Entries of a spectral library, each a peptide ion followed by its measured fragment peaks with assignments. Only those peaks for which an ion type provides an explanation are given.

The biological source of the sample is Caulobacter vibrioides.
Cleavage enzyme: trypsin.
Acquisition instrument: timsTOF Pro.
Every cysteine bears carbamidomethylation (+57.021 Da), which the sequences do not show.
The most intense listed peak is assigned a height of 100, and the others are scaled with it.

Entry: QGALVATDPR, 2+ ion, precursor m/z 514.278
240.093		8 [b3-NH3]
255.141		7 [y2-NH3]
272.170		75 [y2]
352.196		7 [b4-H2O]
353.181		15 [b4-NH3]
355.231		6 [ALVA internal]
370.171		13 [y3-NH3]
370.205		24 [b4]
412.731		11 [y8-H2O^2+]
450.248		11 [y9^2+]
452.250		22 [b5-NH3]
488.251		5 [y4]
505.278		11 [precursor-H2O^2+]
522.307		9 [b6-H2O]
540.304		7 [b6]
559.281		100 [y5]
624.347		13 [b7-NH3]
658.353		69 [y6]
738.374		86 [b8-H2O]
756.396		6 [b8]
771.435		29 [y7]
835.443		8 [b9-H2O]
842.468		27 [y8]
899.489		28 [y9]
Certainty: very strong

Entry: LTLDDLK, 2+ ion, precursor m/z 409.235
330.161		10 [TLD internal]
375.220		9 [y3]
490.257		18 [y4]
558.273		5 [b5]
603.324		4 [y5]
686.377		9 [y6-H2O]
687.348		3 [y6-NH3]
704.380		100 [y6]
Certainty: strong

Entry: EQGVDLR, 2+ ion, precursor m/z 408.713
240.096		3 [b2-H2O]
241.079		1 [b2-NH3]
271.172		1 [y2-NH3]
272.121		3 [GVD internal]
288.201		43 [y2]
297.121		2 [b3-H2O]
315.128		1 [b3]
335.184		1 [y6-H2O^2+]
385.215		2 [y3-H2O]
400.179		1 [QGVD internal]
403.227		52 [y3]
414.196		2 [b4]
485.271		2 [y4-NH3]
502.296		14 [y4]
542.290		1 [y5-NH3]
559.318		100 [y5]
669.370		1 [y6-H2O]
670.347		31 [y6-NH3]
687.372		8 [y6]
Certainty: very strong

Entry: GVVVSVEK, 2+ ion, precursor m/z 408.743
256.162		2 [b3]
258.147		3 [y2-H2O]
276.158		10 [y2]
316.150		7 [SVE internal]
330.695		2 [y6^2+]
375.223		9 [y3]
399.732		2 [precursor-H2O^2+]
400.233		2 [precursor-NH3^2+]
415.216		4 [VSVE internal]
462.256		43 [y4]
543.305		4 [y5-H2O]
561.322		81 [y5]
642.381		6 [y6-H2O]
660.386		100 [y6]
Certainty: strong

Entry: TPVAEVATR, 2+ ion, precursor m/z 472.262
270.180		2 [a3]
272.157		2 [VAT internal]
298.172		1 [b3]
347.204		1 [y3]
369.208		2 [b4]
421.745		11 [y8^2+]
429.246		1 [y4-NH3]
446.271		10 [y4]
498.256		3 [b5]
575.312		27 [y5]
628.335		1 [y6-H2O]
646.349		100 [y6]
727.407		2 [y7-H2O]
728.385		1 [y7-NH3]
745.414		57 [y7]
842.469		42 [y8]
943.514		17 [precursor]
Certainty: very strong